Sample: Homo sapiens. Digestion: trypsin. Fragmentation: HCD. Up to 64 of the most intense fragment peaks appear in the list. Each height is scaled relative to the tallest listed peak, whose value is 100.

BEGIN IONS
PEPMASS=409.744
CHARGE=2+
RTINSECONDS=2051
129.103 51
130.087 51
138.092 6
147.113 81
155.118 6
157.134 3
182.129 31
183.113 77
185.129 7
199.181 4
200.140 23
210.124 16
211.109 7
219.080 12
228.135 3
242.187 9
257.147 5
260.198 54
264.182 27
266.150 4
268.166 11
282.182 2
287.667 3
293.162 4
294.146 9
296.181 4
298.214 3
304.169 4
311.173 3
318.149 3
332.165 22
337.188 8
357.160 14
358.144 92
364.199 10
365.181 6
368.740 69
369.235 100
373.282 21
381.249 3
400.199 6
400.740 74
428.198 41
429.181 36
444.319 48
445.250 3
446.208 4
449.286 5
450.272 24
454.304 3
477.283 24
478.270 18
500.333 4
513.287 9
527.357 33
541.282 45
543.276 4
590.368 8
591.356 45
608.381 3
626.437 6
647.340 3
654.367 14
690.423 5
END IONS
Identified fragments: y(1)-H2O 129.103, y(1)-NH3 130.087, y(1) 147.113, AL-CO internal 157.134, AL internal 185.129, a(2) 200.140, b(2)-H2O 210.124, b(2)-NH3 211.109, M(+15.99)A internal 219.080, b(2) 228.135, y(2)-H2O 242.187, y(2) 260.198, y(5)-CH4SO^2 264.182, y(5)-NH3^2 287.667, y(5)^2 296.181, ALL internal 298.214, b(3)-CH4SO 311.173, VM(+15.99)A internal 318.149, M(+15.99)AL internal 332.165, b(3)-H2O 357.160, b(3)-NH3 358.144, y(3) 373.282, precursor-H2O^2 400.740, b(4)-H2O 428.198, b(4)-NH3 429.181, y(4) 444.319, M(+15.99)ALL internal 445.250, b(4) 446.208, y(5)-CH4SO 527.357, b(5)-H2O 541.282, y(5) 591.356, b(6)-CH4SO 608.381, b(6)-H2O 654.367, y(6) 690.423
Candidate sequences:
1. QVM(+15.99)ALLK (99%)
Modifications: oxidation on M3
Calculated mass: 817.4732 Da
Bonds covered: 6 of 6
Protein: Epsin-3 (EPN3, Q9H201)
Taxon: Homo sapiens
Observed mass: 817.473 Da
Stretches of unproven order: none